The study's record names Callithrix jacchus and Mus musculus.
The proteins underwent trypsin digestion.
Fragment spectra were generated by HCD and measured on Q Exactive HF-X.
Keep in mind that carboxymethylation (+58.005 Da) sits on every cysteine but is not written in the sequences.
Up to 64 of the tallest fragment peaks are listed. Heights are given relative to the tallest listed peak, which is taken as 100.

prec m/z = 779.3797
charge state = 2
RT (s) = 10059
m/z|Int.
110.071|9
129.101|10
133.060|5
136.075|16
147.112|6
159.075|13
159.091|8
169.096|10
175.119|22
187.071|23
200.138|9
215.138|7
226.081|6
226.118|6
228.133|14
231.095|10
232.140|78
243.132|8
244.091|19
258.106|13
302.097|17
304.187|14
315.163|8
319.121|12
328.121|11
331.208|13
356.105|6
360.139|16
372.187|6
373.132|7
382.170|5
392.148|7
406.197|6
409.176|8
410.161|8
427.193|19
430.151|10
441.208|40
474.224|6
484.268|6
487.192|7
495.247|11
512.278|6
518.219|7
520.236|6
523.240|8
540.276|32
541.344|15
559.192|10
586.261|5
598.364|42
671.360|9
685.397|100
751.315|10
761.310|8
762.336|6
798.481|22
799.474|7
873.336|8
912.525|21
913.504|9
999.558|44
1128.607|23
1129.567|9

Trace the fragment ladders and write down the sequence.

Precursor: m/z 779.3797; charge: 2+; neutral mass: 1556.745 Da.

y series read C-terminus first; origin at water plus a proton (19.018):
y1 175.119: +156.101 = R
y2 232.140: +57.021 = G
y3 331.208: +99.068 = V
y5 541.344: +210.136 = a gap (could be L/I + P, in either order)
y6 598.364: +57.020 = G
y7 685.397: +87.033 = S
y8 798.481: +113.084 = L/I
y9 912.525: +114.044 = N
y10 999.558: +87.033 = S
y11 1128.607: +129.049 = E
What remains between the final y ion and the whole peptide (MH+)? 429.15 = a gap, not read here

Stepping through the b ions from the N-terminus, beginning from a proton (1.007):
b? 187.071: +186.064 = a gap (could be W, or A + D, or E + G, in either order)
b? 302.097: +115.026 = D
b? 430.151: +128.054 = Q

Putting the steps together: <gap 186.064>DQESNLSG<gap 210.136>VGR. This is not a full sequence. L stands for leucine or isoleucine, which have the same mass.

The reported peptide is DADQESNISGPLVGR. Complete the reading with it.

DA accounts for the 186.064 gap (calc. 186.064).
PL accounts for the 210.136 gap (calc. 210.137).
Its calculated mass is 1556.743 Da, and the precursor gives 1556.745.

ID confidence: 99%
Assignments:
ion	m/z
y1	175.119
y2	232.140
y3	331.208
y5	541.344
y6	598.364
y7	685.397
y8	798.481
y9	912.525
y10	999.558
y11	1128.607
b2	187.071
b3	302.097
b4	430.151
a2	159.075
internal-NI-CO	200.138
internal-NI	228.133
internal-DQ	244.091
internal-QE	258.106
internal-SNI	315.163
internal-NISG	372.187
internal-DQE	373.132